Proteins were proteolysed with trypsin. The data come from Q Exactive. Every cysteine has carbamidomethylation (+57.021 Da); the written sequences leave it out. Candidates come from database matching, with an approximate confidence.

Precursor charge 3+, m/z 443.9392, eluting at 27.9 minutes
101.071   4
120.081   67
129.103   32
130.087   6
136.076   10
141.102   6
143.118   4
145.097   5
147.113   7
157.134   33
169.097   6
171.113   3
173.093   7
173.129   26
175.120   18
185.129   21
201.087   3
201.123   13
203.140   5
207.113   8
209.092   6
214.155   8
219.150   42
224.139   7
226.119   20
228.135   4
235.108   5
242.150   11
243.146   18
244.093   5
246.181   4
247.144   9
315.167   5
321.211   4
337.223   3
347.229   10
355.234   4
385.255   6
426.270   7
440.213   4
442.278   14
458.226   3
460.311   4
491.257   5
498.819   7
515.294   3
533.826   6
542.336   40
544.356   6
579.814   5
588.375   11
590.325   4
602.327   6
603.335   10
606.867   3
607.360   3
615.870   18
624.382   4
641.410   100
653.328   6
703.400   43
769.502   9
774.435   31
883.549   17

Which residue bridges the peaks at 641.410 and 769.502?
A gap of 128.092 fits lysine (K), residue mass 128.095.

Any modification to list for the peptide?
No, none to report.

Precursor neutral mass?
1328.796 Da, from (m/z − 1.00728) × 3.

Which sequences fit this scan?
VFSINKPGALKR (0.99)

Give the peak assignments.
| m/z | ion |
|---|---|
| 120.08 | imm F |
| 173.13 | internal SI-CO |
| 175.12 | y1 |
| 201.12 | internal SI |
| 207.11 | internal FS-CO |
| 219.15 | a2 |
| 226.12 | internal PGA |
| 228.14 | internal IN |
| 235.11 | internal FS |
| 242.15 | internal GAL |
| 243.15 | internal NK |
| 247.14 | b2 |
| 315.17 | internal SIN |
| 321.21 | y6++ |
| 385.26 | y7++ |
| 442.28 | y8++ |
| 498.82 | y9++ |
| 533.83 | y10-NH3++ |
| 542.34 | y10++ |
| 544.36 | y5 |
| 606.87 | y11-H2O++ |
| 607.36 | y11-NH3++ |
| 615.87 | y11++ |
| 624.38 | y6-NH3 |
| 641.41 | y6 |
| 769.50 | y7 |
| 883.55 | y8 |
Probably co-isolated: LADGAITVK [z=2] - y1 147.11, b2 185.13, y2 246.18, y3 347.23, y4 460.31, y6 588.38, y7 703.40, y8 774.44